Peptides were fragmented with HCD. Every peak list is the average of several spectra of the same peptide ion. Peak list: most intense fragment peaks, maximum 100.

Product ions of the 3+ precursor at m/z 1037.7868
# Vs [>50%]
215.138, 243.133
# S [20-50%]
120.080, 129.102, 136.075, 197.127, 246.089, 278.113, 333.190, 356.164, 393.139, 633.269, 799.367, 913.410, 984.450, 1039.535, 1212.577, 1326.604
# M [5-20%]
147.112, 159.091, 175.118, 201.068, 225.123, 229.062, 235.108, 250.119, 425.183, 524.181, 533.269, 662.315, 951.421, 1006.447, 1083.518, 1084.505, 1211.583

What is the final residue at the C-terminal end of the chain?
Lysine, symbol K.

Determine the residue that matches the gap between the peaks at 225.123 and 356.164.
Here the gap is 131.041, a match for methionine (M) with its residue mass of 131.040.

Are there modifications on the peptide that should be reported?
Yes, cyclisation to pyroglutamate on E1 and oxidation on M11.

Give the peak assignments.
imm F at 120.08, y1-H2O at 129.10, imm Y at 136.08, y1 at 147.11, imm W at 159.09, a2 at 197.13, b2 at 225.12, internal MN at 246.09, internal NY-CO at 250.12, internal NY at 278.11, y2 at 333.19, b3 at 356.16, internal NYD at 393.14, internal MNYD at 524.18, y4 at 533.27, b5 at 633.27, y5 at 662.32, y6 at 799.37, y7 at 913.41, y8 at 984.45, y9 at 1083.52, y9 M+1 at 1084.51, y10 at 1211.58, y11 at 1326.60

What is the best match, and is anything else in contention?
E[-18.0106]LMNYDFTAQM[+15.9949]ENSLDQVANHEAEWK - probable, 90% or E[-18.0106]LM[+15.9949]NYDFTAQMENSLDQVANHEAEWK - outside chance, 5%

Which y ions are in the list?
y1, y2, y4, y5, y6, y7, y8, y9, y10 and y11.

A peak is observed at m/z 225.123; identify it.
The peak at m/z 225.123 belongs to b2, i.e. the first 2 residues (EL), charge 1+.

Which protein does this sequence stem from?
DNA topoisomerase 1 (topA, P06612), residues 536 to 561.